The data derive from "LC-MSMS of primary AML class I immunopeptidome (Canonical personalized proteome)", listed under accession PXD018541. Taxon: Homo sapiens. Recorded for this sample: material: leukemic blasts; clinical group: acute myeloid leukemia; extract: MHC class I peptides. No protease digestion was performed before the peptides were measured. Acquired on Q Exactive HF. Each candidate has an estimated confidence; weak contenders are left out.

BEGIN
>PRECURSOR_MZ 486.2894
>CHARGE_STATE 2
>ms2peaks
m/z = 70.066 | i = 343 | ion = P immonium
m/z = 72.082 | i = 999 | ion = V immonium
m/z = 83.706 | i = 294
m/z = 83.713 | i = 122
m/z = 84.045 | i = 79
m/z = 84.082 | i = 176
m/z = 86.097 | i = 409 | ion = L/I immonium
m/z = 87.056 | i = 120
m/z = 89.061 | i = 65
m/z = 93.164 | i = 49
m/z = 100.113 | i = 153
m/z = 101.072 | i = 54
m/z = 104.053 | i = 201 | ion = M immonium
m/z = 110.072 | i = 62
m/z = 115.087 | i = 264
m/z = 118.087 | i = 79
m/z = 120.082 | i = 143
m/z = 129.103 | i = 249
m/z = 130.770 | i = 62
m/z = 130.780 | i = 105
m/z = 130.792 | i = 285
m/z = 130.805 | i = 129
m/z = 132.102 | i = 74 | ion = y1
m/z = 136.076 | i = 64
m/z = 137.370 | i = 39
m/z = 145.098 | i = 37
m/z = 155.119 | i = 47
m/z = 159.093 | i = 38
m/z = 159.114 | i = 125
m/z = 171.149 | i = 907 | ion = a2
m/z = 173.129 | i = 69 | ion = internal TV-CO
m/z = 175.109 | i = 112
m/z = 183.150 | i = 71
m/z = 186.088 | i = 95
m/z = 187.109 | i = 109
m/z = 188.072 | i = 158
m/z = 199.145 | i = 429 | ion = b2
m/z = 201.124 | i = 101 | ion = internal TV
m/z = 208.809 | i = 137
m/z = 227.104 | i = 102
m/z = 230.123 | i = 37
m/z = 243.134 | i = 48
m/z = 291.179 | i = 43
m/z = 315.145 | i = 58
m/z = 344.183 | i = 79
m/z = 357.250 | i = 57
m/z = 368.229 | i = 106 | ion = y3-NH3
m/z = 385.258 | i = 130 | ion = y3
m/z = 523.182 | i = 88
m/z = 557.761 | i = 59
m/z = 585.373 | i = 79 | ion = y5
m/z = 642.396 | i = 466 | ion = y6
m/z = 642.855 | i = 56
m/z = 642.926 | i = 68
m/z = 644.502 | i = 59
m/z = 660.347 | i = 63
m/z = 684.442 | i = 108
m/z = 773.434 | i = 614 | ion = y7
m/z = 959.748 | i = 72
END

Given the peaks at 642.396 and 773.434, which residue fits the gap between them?
The gap amounts to 131.038; the matching residue is methionine (M) at residue mass 131.040.

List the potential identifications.
VVMGTVPRL
Confidence: almost certain

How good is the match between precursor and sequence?
Calculated m/z 486.2890 implies an error of +0.9 ppm.